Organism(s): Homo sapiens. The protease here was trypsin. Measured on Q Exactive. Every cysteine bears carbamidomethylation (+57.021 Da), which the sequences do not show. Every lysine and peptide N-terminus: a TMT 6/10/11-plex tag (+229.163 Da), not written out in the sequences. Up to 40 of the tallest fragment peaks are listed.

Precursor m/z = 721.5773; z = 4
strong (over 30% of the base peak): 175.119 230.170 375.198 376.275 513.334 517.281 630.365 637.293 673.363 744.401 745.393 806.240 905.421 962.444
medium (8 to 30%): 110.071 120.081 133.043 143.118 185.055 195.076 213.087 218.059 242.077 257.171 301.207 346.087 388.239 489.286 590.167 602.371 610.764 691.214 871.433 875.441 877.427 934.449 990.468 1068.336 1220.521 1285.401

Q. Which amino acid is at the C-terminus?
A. K, that is, lysine.

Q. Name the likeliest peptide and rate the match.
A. GTELDCGIETDSGVDDDMACHK
Confidence: 0.99

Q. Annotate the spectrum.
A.
imm. H	110.071
imm. C(cam)	133.043
internal-CG	218.059
whole tag	230.170
y2(2+)	257.171
internal-DDD	346.087
y1	376.275
b2	388.239
a3	489.286
y2	513.334
b3	517.281
a4	602.371
y8(2+)	610.764
b4	630.365
y3	673.363
y4	744.401
b5	745.393
y5	875.441
a6	877.427
b6	905.421
a7	934.449
b7	962.444
y6	990.468
y8	1220.521

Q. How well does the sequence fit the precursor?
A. The expected m/z is 721.5766, making the error +0.9 ppm.

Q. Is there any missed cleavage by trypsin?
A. Missed sites: 0.

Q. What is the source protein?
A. Caspase-3 (CASP3, P42574), residues 165 to 186.

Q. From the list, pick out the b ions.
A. b2, b3, b4, b5, b6 and b7.